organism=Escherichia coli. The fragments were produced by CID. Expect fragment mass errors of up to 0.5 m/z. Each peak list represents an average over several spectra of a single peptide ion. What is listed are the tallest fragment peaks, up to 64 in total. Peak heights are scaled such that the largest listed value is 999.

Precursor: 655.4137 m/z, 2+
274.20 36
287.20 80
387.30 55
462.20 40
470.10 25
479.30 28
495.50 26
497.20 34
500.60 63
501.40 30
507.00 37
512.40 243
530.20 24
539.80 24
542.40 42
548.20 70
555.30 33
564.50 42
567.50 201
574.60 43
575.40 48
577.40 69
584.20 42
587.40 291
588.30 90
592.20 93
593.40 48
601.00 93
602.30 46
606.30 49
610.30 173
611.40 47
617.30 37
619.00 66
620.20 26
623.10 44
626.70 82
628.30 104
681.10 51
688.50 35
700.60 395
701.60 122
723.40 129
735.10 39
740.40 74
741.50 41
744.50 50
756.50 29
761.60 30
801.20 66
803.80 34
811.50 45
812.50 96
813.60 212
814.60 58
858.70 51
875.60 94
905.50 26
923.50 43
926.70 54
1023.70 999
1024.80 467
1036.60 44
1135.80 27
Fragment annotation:
- y2, 274.20
- b3, 287.20
- y3, 387.30
- b5-H2O, 479.30
- b5, 497.20
- y9++, 512.40
- y10-H2O++, 567.50
- y5, 587.40
- y5 isotope, 588.30
- b6-H2O, 592.20
- b6, 610.30
- b6 isotope, 611.40
- y6, 700.60
- y6 isotope, 701.60
- b7, 723.40
- y7, 813.60
- y7 isotope, 814.60
- b9-H2O, 905.50
- b9, 923.50
- y8, 926.70
- y9, 1023.70
- y9 isotope, 1024.80
- b10, 1036.60
- b11, 1135.80
Peptide call: TGQPLLLSLLVR (confidence 99%)
Molecular formula: C60H108N16O16 | Intensity explained: 66% | Backbone bonds with an ion: 8 of 11 | Species: Escherichia coli